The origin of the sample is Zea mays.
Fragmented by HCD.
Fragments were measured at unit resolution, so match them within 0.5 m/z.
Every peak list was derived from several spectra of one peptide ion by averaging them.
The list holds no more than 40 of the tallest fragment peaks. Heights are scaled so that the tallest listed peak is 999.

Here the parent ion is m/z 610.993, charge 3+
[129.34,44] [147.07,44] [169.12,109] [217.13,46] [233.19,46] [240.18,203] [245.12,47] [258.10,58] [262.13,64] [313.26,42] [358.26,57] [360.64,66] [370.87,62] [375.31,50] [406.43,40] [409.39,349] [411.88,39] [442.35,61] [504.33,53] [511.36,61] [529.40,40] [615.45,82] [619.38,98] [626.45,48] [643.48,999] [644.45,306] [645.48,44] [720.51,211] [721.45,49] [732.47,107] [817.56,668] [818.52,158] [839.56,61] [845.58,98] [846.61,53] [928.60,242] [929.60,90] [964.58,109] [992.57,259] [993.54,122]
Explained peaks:
147.07  y1 +K
262.13  y2 +D
375.31  y3 +I
504.33  y4 +E
619.38  y5 +D
732.47  y6 +L
845.58  y7 +L
992.57  y8 +M[Oxidation]
442.35  b4
529.40  b5 +S
643.48  b6 +N
370.87  b7^2 +P
839.56  b8 +V
245.12  y2-NH3
358.26  y3-NH3
511.36  b5-H2O
626.45  b6-NH3
615.45  a6
644.45  b6+i
846.61  y7+i
993.54  y8+i
Ranking:
  RVSVSNPVM[Oxidation]LLDEIDK (prob. 99%)
Modified residues: oxidation on M9 | Formula: C78H135N21O27S | Theoretical neutral mass: 1829.9557 Da | Explained intensity: 52% | Bond coverage: 12 of 15 | Order taken from the database: R1-V4